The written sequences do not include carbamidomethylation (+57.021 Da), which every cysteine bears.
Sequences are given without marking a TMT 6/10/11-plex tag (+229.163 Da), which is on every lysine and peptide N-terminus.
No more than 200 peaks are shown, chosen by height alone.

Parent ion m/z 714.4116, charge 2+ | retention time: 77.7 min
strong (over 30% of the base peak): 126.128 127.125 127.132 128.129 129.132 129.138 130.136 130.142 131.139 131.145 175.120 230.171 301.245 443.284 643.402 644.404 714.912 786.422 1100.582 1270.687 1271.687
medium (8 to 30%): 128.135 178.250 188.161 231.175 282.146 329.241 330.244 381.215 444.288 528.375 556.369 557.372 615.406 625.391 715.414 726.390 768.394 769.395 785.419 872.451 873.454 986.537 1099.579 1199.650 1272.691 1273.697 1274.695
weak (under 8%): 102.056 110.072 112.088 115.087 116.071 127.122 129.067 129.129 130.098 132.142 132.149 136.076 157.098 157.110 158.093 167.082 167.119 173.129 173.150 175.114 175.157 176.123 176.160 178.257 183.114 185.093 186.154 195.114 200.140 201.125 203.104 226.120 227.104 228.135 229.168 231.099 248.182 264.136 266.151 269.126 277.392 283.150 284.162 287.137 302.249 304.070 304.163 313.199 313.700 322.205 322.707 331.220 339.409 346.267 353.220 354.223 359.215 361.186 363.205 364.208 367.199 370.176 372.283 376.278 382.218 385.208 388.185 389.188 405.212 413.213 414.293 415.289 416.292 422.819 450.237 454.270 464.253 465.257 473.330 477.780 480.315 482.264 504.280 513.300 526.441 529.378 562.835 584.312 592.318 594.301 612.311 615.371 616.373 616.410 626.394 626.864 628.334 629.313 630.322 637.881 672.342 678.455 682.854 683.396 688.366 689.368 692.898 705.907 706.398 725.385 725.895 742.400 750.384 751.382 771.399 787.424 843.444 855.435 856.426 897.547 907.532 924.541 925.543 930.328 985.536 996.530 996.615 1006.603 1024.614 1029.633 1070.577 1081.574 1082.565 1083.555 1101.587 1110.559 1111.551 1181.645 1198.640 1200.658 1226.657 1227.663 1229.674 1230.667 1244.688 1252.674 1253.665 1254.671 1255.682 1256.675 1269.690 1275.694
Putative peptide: VNLSPPSVTER
Estimated confidence: firm, 99%
Elemental formula: C59[13C]4H107N16[15N]O20
Monoisotopic mass: 1426.7983 Da
Mass error: +7.3 ppm
Intensity explained: 53%
Measured neutral mass: 1426.809 Da
Marked peaks:
imm(E): 102.056
imm(R-NH3): 112.088
reporter ion: 126.128
reporter ion: 127.122
reporter ion: 127.125
reporter ion: 127.132
reporter ion: 128.129
reporter ion: 128.135
reporter ion: 129.129
reporter ion: 129.132
reporter ion: 129.138
reporter ion: 130.136
reporter ion: 130.142
reporter ion: 131.139
reporter ion: 131.145
reporter ion iso1: 132.142
reporter ion iso1: 132.149
y1-H2O: 157.110
y1-NH3: 158.093
y1: 175.120
y1 iso1: 176.123
cleaved tag: 230.171
cleaved tag iso1: 231.175
int SPP-H2O: 264.136
int PSV-H2O: 266.151
int SPP: 282.146
int SPP iso1: 283.150
int PSV: 284.162
y2-NH3: 287.137
a1: 301.245
a1 iso1: 302.249
y2: 304.163
b1: 329.241
b1 iso1: 330.244
int PPSV: 381.215
int PPSV iso1: 382.218
int PSVT: 385.208
y3-NH3: 388.185
y3-NH3 iso1: 389.188
y3: 405.212
a2: 415.289
a2 iso1: 416.292
b2: 443.284
b2 iso1: 444.288
int PPSVT: 482.264
y4: 504.280
a3: 528.375
a3 iso1: 529.378
b3: 556.369
a4: 615.406
a4 iso1: 616.410
b4-H2O: 625.391
b4: 643.402
y6: 688.366
y7-NH3: 768.394
y7: 785.419
y8: 872.451
b7: 924.541
y9: 985.536
y10-H2O: 1081.574
y10: 1099.579

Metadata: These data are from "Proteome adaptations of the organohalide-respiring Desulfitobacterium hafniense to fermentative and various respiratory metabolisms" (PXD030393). Organism: Desulfitobacterium hafniense DCB-2. Peptides were produced with trypsin as the protease. How were the spectra acquired? On Orbitrap Fusion Lumos, using HCD.